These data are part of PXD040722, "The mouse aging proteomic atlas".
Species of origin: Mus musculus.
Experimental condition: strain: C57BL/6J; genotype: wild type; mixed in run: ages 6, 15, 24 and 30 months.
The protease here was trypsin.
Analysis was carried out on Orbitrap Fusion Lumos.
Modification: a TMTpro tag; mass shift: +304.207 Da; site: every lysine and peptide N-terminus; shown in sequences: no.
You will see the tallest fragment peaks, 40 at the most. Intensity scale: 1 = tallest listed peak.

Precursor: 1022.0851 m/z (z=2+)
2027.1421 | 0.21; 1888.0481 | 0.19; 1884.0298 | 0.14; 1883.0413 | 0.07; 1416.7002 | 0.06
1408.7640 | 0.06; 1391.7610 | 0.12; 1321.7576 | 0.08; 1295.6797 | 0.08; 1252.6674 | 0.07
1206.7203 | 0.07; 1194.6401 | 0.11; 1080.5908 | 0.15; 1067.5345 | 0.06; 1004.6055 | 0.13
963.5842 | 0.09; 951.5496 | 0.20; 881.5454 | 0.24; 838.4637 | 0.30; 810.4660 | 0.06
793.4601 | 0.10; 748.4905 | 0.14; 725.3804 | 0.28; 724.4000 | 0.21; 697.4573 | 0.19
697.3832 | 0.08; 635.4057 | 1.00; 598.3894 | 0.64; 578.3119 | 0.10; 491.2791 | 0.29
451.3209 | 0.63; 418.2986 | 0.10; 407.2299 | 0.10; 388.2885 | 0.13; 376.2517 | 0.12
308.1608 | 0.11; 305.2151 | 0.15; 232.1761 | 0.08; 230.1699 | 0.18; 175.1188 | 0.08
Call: ADSFLLENTLPSK
Estimated probability: 99%
Could also be: none close
Mods: only the fixed ones
Monoisotopic mass: 2042.1545 Da
Mass error: +0.6 ppm
Cleavages seen: 11 of 12
Organism: Mus musculus
Measured neutral mass: 2042.156 Da
Residues whose order the peaks leave open: P11-S12
Labelled peaks: y3 635.41, y1 451.32, b5 838.46, b2 491.28, b4 725.38, b6 951.55, whole tag 305.22, b7 1080.59, y4 748.49, b1 376.25, b8 1194.64, b3 578.31, y6 963.58, b9 1295.68, a4 697.38, a5 810.47, b10 1408.76